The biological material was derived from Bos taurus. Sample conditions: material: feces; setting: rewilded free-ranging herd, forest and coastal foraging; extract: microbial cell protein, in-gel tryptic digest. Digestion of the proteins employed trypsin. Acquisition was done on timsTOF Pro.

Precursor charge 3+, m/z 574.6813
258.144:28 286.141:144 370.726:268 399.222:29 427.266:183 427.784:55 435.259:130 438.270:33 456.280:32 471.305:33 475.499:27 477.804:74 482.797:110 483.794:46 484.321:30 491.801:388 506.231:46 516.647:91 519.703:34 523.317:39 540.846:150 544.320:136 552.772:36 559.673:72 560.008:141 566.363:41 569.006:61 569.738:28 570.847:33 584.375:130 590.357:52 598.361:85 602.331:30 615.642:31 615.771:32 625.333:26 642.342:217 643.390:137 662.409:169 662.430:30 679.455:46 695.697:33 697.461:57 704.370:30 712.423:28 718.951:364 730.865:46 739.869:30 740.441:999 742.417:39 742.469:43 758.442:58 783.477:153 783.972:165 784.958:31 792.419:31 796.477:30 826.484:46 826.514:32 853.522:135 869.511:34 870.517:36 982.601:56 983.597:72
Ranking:
  [+57.0215]-VEIKDVKLPVQLQR - 0.85
PTMs: carbamidomethylation on the N-terminus
Elemental formula: C77H136N22O22
Theoretical neutral mass: 1721.0200 Da
Precursor error: +1.2 ppm
Backbone bonds with an ion: 9 of 13
Taxon: Bos taurus
Matched peaks:
ion	m/z
y4	544.320
y5	643.390
y6	740.441
y6++	370.726
y7	853.522
y7++	427.266
y9++	540.846
y10++	598.361
y11++	662.409
y12++	718.951
y13++	783.477
b2	286.141
b3	399.222
b5	642.342
b7	869.511
b7++	435.259
b8	982.601
b8++	491.801
b8-H2O++	482.797
a2	258.144
p-NH3+++	569.006
int(LPVQ)	438.270
int(IKDV)	456.280
y13++ iso1	783.972
b7 iso1	870.517